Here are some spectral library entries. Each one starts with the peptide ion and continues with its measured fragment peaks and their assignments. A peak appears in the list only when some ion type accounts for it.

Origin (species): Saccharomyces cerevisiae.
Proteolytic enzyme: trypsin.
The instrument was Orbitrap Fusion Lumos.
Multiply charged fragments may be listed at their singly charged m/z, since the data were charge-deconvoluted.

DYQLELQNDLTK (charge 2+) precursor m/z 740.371
• 248.161	17 y2
• 251.103	100 a2
• 279.098	39 b2
• 292.129	21 YQ internal
• 407.157	41 b3
• 476.273	11 y4
• 520.242	10 b4
• 590.316	28 y5
• 592.321	21 y10-H2O++
• 649.285	10 b5
• 701.348	14 y6-NH3
• 718.375	29 y6
• 831.459	70 y7
• 942.490	25 y8-H2O
• 960.502	91 y8
• 1073.589	97 y9
• 1184.618	18 y10-NH3
How sure: confident

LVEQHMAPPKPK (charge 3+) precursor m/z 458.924
• 185.165	91 a2
• 213.160	11 b2
• 226.155	41 y2-H2O
• 244.166	78 y2
• 323.208	78 PPK internal
• 395.168	19 EQH internal
• 469.314	13 y4
• 508.775	11 y9-NH3++
• 566.367	100 y5
• 607.321	12 b5
• 637.404	48 y6
• 768.444	37 y7
• 905.504	48 y8
• 1144.593	44 y10-H2O
• 1162.607	56 y10
• 1261.673	38 y11
How sure: confident

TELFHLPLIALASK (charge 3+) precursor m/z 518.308
• 203.103	34 a2
• 231.098	16 b2
• 234.145	16 y2
• 305.182	21 y3
• 398.219	34 LFH internal
• 406.765	20 y8++
• 418.267	19 y4
• 489.303	57 y5
• 602.389	43 y6
• 628.310	15 b5
• 741.395	23 b6
• 812.525	100 y8
• 925.611	24 y9
How sure: confident

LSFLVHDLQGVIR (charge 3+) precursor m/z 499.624
• 201.123	16 b2
• 207.113	8 SF-CO internal
• 209.139	5 VH-CO internal
• 233.165	8 FL-CO internal
• 235.108	12 SF internal
• 237.135	7 VH internal
• 261.160	12 FL internal
• 271.174	5 y2-NH3
• 348.193	11 b3
• 444.293	11 y4
• 572.354	8 y5
• 685.436	22 y6
• 800.464	45 y7
• 937.523	100 y8
• 1036.592	38 y9
• 1149.679	14 y10
• 1296.746	27 y11
• 1383.778	29 y12
How sure: confident

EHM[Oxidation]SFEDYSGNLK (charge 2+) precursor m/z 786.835
• 239.114	10 a2
• 249.098	100 b2-H2O
• 259.104	8 SGN internal
• 260.197	16 y2
• 267.109	98 b2
• 350.147	35 b3-CH4SO
• 372.189	8 SGNL internal
• 374.237	18 y3
• 396.135	31 b3-H2O
• 414.145	17 b3
• 431.262	27 y4
• 483.166	11 b4-H2O
• 518.294	33 y5
• 681.358	36 y6
• 759.277	8 b6-H2O
• 796.384	34 y7
• 874.304	18 b7-H2O
• 892.315	11 b7
• 925.426	37 y8
• 1072.495	39 y9
• 1141.514	15 y10-H2O
• 1159.528	95 y10
• 1242.565	99 y11-CH4SO
• 1295.463	9 b11-H2O
• 1306.564	41 y11
• 1379.625	18 y12-CH4SO
• 1443.623	13 y12
How sure: confident

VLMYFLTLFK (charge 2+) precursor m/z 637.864
• 185.165	73 a2
• 213.160	55 b2
• 294.181	11 y2
• 344.200	9 b3
• 362.207	9 FLT internal
• 407.266	9 y3
• 507.259	8 b4
• 508.315	23 y4
• 621.398	13 y5
• 768.465	36 y6
• 931.530	65 y7
• 1062.571	100 y8
How sure: confident